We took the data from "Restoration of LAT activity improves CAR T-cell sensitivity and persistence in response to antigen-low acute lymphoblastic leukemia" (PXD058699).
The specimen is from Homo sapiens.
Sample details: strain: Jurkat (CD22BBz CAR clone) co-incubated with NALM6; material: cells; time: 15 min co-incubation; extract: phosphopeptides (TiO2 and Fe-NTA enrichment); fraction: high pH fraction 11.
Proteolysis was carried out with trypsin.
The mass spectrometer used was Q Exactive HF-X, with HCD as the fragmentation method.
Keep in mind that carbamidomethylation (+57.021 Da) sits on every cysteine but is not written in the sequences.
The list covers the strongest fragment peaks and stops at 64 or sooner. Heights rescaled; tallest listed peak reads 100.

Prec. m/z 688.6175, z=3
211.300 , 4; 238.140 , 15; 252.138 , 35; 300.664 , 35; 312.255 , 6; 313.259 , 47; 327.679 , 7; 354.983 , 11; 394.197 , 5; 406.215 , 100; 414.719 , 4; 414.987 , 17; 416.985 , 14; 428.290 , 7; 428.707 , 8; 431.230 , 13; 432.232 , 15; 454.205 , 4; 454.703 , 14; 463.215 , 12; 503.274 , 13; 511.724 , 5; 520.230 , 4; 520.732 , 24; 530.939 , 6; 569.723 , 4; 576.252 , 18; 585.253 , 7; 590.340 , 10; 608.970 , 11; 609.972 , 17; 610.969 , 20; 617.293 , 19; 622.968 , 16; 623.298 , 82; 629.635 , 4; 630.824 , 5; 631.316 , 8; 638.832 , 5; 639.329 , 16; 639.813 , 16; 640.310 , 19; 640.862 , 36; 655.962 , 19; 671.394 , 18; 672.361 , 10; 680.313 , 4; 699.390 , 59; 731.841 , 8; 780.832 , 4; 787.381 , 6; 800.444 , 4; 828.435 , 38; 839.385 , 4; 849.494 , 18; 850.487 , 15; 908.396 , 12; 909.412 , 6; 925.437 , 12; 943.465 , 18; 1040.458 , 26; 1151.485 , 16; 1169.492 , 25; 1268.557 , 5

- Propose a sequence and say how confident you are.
  R[Label:13C(6)]ENPPVEDS[Phospho]S[Phospho]DEDDK[Label:2H(4)]R[Label:13C(6)], probability 99%

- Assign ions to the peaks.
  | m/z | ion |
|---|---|
| 252.138 | b4++ |
| 300.664 | b5++ |
| 313.259 | y2 |
| 327.679 | y5-H2O++ |
| 394.197 | y6++ |
| 406.215 | b3 |
| 414.719 | b7++ |
| 428.290 | y3 |
| 428.707 | y7-H3PO4++ |
| 503.274 | b4 |
| 569.723 | y9-H3PO4++ |
| 655.962 | parent-H3PO4+++ |
| 671.394 | a6 |
| 672.361 | y5 |
| 699.390 | b6 |
| 780.832 | y13-H3PO4++ |
| 787.381 | y6 |
| 800.444 | a7 |
| 828.435 | b7 |
| 925.437 | b8-H2O |
| 943.465 | b8 |

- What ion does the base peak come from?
  m/z 406.215 is due to b3, that is, the first 3 residues (REN), charge 1+.